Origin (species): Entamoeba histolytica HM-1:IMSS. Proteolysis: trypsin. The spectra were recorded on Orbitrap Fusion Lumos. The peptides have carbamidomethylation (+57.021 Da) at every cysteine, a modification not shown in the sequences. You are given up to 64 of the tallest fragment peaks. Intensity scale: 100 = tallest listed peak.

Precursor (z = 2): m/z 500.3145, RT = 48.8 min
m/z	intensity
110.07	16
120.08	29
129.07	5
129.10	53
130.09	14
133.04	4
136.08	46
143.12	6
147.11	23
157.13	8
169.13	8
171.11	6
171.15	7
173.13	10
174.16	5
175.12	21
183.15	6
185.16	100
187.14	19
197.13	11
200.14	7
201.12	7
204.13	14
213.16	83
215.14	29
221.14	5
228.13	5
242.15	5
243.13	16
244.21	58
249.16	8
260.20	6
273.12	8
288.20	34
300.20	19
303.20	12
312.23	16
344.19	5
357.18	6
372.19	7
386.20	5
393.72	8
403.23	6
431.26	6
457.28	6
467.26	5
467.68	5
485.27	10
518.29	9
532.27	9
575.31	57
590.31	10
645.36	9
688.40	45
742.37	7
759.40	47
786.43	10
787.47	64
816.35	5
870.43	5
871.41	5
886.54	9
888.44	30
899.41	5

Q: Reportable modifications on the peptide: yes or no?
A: No, there is none to report.

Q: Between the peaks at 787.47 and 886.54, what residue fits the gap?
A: A gap of 99.07 fits valine (V), residue mass 99.07.

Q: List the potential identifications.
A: IVVLGSGAVGK
Estimated confidence: 99%

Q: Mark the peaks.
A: 185.16 is a2, 213.16 is b2, 787.47 is y9, 575.31 is y7, 129.10 is y1-H2O, 688.40 is y8, 147.11 is y1, 312.23 is b3, 204.13 is y2, 130.09 is y1-NH3, 303.20 is y3, 518.29 is y6, 886.54 is y10, 273.12 is GSGA internal, 171.11 is LG internal, 431.26 is y5, 143.12 is LG-CO internal, 228.13 is GAV internal, 129.07 is GA internal
Probably mixed in: IENLEDIR (2+, m/z 501.27): 175.12 is y1, 243.13 is b2, 288.20 is y2, 357.18 is b3, 403.23 is y3, 532.27 is y4, 645.36 is y5, 759.40 is y6, 888.44 is y7